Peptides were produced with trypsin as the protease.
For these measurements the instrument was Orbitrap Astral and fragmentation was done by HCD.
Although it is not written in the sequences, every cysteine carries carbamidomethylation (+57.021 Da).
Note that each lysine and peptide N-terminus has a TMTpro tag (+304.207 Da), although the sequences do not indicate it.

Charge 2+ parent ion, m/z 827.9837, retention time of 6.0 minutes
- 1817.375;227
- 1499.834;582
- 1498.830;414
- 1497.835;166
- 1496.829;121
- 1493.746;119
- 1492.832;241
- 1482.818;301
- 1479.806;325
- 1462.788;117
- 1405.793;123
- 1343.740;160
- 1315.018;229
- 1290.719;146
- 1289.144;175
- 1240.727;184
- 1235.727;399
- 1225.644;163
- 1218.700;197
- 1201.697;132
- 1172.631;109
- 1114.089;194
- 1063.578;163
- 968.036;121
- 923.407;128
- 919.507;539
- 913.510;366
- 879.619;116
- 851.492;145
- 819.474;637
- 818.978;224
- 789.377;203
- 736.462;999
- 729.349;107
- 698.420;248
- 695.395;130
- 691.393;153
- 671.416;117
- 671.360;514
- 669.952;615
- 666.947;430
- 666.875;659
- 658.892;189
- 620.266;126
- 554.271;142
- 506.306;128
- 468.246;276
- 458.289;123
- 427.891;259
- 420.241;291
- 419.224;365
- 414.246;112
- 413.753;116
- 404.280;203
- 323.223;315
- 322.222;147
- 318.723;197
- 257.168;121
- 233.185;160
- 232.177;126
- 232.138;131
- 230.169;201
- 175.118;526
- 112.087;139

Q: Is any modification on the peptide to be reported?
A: No reportable modification.

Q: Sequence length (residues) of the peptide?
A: 9 amino acid residues.

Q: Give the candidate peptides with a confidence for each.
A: DSLALDKER, 0.95

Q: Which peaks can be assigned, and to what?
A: 112.09 [imm R-NH3], 175.12 [y(1)], 420.24 [b(1)], 691.39 [b(4)], 736.46 [y(3)], 818.98 [prec-H2O++], 819.47 [prec-NH3++], 851.49 [y(4)], 919.51 [b(6)], 1218.70 [y(8)-NH3], 1235.73 [y(8)]

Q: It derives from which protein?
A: Zinc finger CCCH domain-containing protein 13 (ZC3H13, Q5T200), residues 1408 to 1416.